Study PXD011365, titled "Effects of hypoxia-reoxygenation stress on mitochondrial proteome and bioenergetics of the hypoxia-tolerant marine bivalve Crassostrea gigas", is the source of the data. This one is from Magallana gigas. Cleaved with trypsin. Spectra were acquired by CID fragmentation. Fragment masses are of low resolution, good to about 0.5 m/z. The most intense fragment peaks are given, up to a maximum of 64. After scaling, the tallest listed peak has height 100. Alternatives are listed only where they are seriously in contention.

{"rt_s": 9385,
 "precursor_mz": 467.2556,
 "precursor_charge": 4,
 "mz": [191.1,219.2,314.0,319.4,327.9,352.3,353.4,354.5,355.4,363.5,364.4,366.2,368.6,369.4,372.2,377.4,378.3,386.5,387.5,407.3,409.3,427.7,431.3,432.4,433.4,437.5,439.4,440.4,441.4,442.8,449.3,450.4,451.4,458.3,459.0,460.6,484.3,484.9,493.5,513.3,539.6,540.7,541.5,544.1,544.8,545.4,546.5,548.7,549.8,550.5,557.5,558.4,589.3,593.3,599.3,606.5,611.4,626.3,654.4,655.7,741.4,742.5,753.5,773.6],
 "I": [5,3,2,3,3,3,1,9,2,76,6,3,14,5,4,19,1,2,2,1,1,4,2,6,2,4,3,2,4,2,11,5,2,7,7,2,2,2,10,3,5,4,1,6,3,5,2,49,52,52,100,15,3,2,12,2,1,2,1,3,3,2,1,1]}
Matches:
#1 AFSHNPVQTLVQHFLK	near certain
Modifications: none | Calculated mass: 1864.9948 Da | Explained intensity: 44% | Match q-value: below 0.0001 | Neutral mass: 1864.993 Da | Order taken from the database: S3-V7, T9-L10, V11-K16
Assignments: a2 191.1, b2 219.2, b7++ 377.4, b8++ 441.4, y8++ 493.5, b10++ 548.7, y14+++ 550.5, y9++ 557.5, y15+++ 599.3